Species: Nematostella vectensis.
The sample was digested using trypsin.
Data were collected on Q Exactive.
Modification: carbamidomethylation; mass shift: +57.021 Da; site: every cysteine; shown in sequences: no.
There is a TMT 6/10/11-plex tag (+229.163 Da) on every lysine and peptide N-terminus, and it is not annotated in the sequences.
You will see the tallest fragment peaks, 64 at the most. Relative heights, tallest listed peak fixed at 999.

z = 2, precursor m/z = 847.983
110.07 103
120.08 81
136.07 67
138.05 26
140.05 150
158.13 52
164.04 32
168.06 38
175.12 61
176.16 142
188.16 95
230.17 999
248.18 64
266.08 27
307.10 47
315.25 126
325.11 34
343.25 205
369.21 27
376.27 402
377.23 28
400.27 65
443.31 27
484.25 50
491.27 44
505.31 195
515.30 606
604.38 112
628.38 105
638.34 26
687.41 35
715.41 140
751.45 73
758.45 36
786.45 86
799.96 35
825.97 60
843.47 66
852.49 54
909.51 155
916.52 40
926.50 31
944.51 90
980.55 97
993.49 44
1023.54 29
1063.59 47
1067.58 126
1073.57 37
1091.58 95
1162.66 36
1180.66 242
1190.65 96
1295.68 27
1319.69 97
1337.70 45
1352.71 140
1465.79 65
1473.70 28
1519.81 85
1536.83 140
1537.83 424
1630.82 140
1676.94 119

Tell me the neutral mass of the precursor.
1693.951 Da, i.e. (m/z − 1.00728) × 2.

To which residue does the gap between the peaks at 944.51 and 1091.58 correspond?
Gap: 147.07 | Match: phenylalanine (F) | Residue mass: 147.07

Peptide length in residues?
Peptide length = 12 residues.

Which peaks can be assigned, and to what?
376.27: y1; 505.31: y2; 604.38: y3; 751.45: y4; 852.49: y5; 909.51: y6; 980.55: y7; 1067.58: y8; 1180.66: y9; 1295.68: y10; 1352.71: y11; 343.25: b1; 400.27: b2; 515.30: b3; 628.38: b4; 715.41: b5; 786.45: b6; 843.47: b7; 944.51: b8; 1091.58: b9; 1190.65: b10; 1319.69: b11; 1162.66: y9-H2O; 926.50: b8-H2O; 1073.57: b9-H2O; 315.25: a1; 687.41: a5; 758.45: a6; 916.52: a8; 1063.59: a9; 120.08: imm(F); 230.17: tag ion

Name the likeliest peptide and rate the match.
LGDLSAGTFVEK [99%]

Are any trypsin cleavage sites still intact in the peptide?
Zero.